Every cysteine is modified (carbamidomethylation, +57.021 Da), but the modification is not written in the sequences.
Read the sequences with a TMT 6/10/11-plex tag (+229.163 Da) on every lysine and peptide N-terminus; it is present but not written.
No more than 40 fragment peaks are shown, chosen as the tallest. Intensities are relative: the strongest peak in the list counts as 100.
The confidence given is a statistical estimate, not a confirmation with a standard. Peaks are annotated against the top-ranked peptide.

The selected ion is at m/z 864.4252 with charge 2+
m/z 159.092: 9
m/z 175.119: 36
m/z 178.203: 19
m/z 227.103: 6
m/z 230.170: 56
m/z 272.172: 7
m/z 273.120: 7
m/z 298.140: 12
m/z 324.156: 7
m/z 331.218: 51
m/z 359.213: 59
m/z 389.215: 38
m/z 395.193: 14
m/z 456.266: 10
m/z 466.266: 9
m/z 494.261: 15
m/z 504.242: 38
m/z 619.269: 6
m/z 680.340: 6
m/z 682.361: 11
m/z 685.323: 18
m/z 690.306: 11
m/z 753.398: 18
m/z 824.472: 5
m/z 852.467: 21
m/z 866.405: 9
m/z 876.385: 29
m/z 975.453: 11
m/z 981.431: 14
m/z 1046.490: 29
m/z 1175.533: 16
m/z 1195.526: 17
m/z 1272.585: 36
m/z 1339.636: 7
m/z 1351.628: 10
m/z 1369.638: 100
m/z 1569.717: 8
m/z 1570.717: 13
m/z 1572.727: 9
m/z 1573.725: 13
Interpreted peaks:
- 175.12: y1 +R
- 389.22: y3 +VD
- 504.24: y4 +D
- 619.27: y5 +D
- 690.31: y6 +A
- 876.39: y7 +W
- 975.45: y8 +V
- 1046.49: y9 +A
- 1175.53: y10 +E
- 1272.59: y11 +P
- 1369.64: y12 +P
- 685.32: y12(2+)
- 359.21: b1 +E
- 456.27: b2 +P
- 682.36: b4 +PE
- 753.40: b5 +A
- 852.47: b6 +V
- 1339.64: b10
- 273.12: y2-17
- 1351.63: y12-18
- 331.22: a1
- 824.47: a6
- 227.10: internal-PE
- 298.14: internal-PEA
- 324.16: internal-PPE
- 395.19: internal-PPEA
- 494.26: internal-PPEAV
- 680.34: internal-PPEAVW
- 159.09: imm W
- 230.17: intact tag
Sequence: EPPEAVWADDVDR [99%]
Elemental formula: C73[13C]4H115N18[15N]O26
Calculated monoisotopic mass: 1726.8365 Da
Precursor error: -0.4 ppm
Share of listed intensity explained: 85%
Backbone bonds with an ion: 11 of 12
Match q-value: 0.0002
Order taken from the database: V11-D12

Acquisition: Derived from Mus musculus. Recorded for this sample: run type: fraction series; material: liver; genotype: Hlcs floxed; time: 24 h fasted; tmt mix: eGFP-injected control and iCre-injected Hlcs liver knockout; fraction: 5. Digestion of the proteins employed trypsin. Instrument: Orbitrap Fusion Lumos, HCD.